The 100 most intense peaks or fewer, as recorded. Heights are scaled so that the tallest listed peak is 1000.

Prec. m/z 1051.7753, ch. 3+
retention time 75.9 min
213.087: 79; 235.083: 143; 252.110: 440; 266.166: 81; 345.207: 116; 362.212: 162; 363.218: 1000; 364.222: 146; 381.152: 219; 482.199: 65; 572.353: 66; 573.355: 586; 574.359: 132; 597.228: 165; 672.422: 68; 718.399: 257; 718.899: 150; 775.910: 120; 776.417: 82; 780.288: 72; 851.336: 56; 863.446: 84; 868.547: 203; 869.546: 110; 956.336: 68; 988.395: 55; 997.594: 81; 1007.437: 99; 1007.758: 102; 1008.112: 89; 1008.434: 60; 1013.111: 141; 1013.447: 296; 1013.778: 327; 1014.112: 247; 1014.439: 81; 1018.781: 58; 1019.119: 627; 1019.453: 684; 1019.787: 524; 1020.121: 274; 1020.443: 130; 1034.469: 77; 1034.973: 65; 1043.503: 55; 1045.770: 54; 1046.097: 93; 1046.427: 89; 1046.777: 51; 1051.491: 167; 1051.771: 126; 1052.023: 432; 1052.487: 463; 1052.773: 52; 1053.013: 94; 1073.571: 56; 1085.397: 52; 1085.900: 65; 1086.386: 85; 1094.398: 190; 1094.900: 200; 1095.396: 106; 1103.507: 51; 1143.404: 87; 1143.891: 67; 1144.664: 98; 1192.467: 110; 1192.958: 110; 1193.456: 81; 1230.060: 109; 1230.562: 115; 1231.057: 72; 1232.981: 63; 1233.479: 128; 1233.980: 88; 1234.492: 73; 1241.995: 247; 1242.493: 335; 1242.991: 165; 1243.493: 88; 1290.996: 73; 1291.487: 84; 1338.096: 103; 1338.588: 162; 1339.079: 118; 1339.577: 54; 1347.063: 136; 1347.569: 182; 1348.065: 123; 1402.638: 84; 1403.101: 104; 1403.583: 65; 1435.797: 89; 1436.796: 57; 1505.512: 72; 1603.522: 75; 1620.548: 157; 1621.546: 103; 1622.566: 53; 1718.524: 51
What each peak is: y2 +DK(+4) = 266.166, y3 +P = 363.218, y5 +PL = 573.355, y6 +V = 672.422, y8 +PV = 868.547, y9 +E = 997.594, y10 +F = 1144.664, y13 +GPH = 1435.797, y13(2+) = 718.399, y14(2+) +D = 775.910, y19(2+) = 1034.469, b2 +NH = 252.110, b3 +E = 381.152, b4 +T = 482.199, b5 +D = 597.228, b10 = 1086.386, b11 +G = 1143.404, b15 = 1603.522, b16 +D = 1718.524, b24(2+) = 1290.996, y3-18 = 345.207, y24-98(2+) = 1230.060, y26-98(2+) = 1338.096, y27-98(2+) = 1402.638, b2-17 = 235.083, b8-98 = 780.288, b9-98 = 851.336, b10-98 = 988.395, b15-98 = 1505.512, b16-98 = 1620.548, b19-98(2+) = 956.336, b21-98(2+) = 1094.398, b23-98(2+) = 1192.467, b24-98(2+) = 1241.995, b26-98(2+) = 1347.063, prec-98(3+) = 1019.119, prec-18(3+) = 1045.770, prec(3+) = 1051.771, internal PD = 213.087, y3 iso1 = 364.222, y5 iso1 = 574.359, y13(2+) iso1 = 718.899, y14(2+) iso1 = 776.417, y8 iso1 = 869.546, prec-98(3+) iso1 = 1019.453, prec-98(3+) iso2 = 1019.787, prec-98(3+) iso3 = 1020.121, y19(2+) iso1 = 1034.973, prec-18(3+) iso1 = 1046.097, prec-18(3+) iso2 = 1046.427, b21-98(2+) iso1 = 1094.900, b21-98(2+) iso2 = 1095.396, b23-98(2+) iso1 = 1192.958, b23-98(2+) iso2 = 1193.456, y24-98(2+) iso1 = 1230.562, y24-98(2+) iso2 = 1231.057, b24-98(2+) iso1 = 1242.493, b24-98(2+) iso2 = 1242.991, b24-98(2+) iso3 = 1243.493, b24(2+) iso1 = 1291.487, y26-98(2+) iso1 = 1338.588, y26-98(2+) iso2 = 1339.079, y26-98(2+) iso3 = 1339.577, b26-98(2+) iso1 = 1347.569, b26-98(2+) iso2 = 1348.065, y13 iso1 = 1436.796, b16-98 iso1 = 1621.546
Match: NHETDGGS(ph)AHGDDDDDGPHFEPVVPLPDK(+4) (very high, 99%)
Modified residues: phosphorylation on S8 and a SILAC label on K29
Monoisotopic mass: 3152.2935 Da
Precursor error: +3.4 ppm
Bond coverage: 15 of 28
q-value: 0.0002
Protein match: E3 SUMO-protein ligase RanBP2 (RANBP2, P49792)
Taxon: Homo sapiens

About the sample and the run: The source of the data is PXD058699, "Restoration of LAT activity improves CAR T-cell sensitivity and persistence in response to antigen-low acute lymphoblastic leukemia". Source organism: Homo sapiens. Proteolysis: trypsin. The mass spectrometer used was Q Exactive HF-X, with HCD as the fragmentation method.